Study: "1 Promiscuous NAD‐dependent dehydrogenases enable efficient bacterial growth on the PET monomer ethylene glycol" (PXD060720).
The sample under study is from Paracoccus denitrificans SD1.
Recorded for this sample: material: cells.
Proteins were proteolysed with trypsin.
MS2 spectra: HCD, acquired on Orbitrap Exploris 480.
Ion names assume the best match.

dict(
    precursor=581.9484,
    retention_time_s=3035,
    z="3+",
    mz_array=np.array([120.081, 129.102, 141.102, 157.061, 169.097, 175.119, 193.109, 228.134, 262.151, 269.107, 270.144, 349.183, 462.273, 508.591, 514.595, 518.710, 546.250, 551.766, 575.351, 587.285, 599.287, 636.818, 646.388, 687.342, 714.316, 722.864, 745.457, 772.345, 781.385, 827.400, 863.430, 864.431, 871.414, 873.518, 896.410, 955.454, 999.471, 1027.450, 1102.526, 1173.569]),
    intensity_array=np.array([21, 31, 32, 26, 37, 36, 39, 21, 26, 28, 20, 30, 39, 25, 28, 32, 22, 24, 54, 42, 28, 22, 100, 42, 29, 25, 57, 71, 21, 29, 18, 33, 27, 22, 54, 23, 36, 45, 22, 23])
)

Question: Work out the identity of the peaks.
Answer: 175.119 [y1 +R] | 262.151 [y2 +S] | 599.287 [y5 +HAE] | 714.316 [y6 +D] | 827.400 [y7 +L] | 955.454 [y8 +Q] | 1102.526 [y9 +F] | 551.766 [y9++] | 1173.569 [y10 +A] | 587.285 [y10++] | 636.818 [y11++ +V] | 687.342 [y12++ +T] | 722.864 [y13++ +A] | 514.595 [y14+++ +P] | 270.144 [PAT internal] | 120.081 [F immonium]

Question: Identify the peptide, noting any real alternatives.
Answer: SDPATVAFQLDHAESR
P(correct): 0.99
Further peaks fit a co-eluting peptide: KGDTGSPEVQVAILSSR, 3+, precursor 581.98. Ions: 349.183 [y3] | 546.250 [b6] | 575.351 [y5] | 646.388 [y6] | 745.457 [y7] | 772.345 [b8] | 871.414 [b9] | 873.518 [y8] | 999.471 [b10]